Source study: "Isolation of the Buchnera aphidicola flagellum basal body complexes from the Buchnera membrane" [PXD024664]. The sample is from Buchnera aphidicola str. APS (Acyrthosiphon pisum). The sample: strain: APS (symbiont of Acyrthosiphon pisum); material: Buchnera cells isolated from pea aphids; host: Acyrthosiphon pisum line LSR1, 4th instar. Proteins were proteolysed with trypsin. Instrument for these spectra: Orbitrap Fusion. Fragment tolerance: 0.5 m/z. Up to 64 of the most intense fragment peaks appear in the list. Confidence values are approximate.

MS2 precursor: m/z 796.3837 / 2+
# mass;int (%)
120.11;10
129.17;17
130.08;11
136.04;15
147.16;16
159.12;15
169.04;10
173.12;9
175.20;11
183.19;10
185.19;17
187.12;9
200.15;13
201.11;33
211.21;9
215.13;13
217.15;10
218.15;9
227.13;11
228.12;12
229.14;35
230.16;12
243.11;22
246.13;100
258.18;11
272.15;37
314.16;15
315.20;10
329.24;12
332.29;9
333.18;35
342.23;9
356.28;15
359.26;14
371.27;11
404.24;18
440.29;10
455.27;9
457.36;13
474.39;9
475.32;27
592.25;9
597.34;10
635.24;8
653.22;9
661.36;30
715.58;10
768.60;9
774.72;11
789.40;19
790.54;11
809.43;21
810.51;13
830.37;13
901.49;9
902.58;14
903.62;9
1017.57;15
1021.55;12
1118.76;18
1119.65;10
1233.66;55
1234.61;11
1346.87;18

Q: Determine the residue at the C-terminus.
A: Lysine (K)

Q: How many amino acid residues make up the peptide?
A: Its length is 13 residues.

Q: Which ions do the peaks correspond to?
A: 129.17 [y1-18], 147.16 [y1], 159.12 [imm. W], 228.12 [b2-18], 229.14 [b2-17], 246.13 [b2], 333.18 [y2], 342.23 [b3-17], 359.26 [b3], 404.24 [y3], 457.36 [y4-18], 474.39 [b4], 475.32 [y4], 661.36 [y5], 789.40 [y6], 790.54 [y6 isotope], 902.58 [y7], 903.62 [y7 isotope], 1017.57 [y8], 1118.76 [y9], 1119.65 [y9 isotope], 1233.66 [y10], 1234.61 [y10 isotope], 1346.87 [y11]

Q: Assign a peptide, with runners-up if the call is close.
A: MNIDTDIQWAAWK
Probability correct: 0.99

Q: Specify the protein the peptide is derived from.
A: Fructose-bisphosphate aldolase class 2 (fbaA, P57526), residues 285 to 297.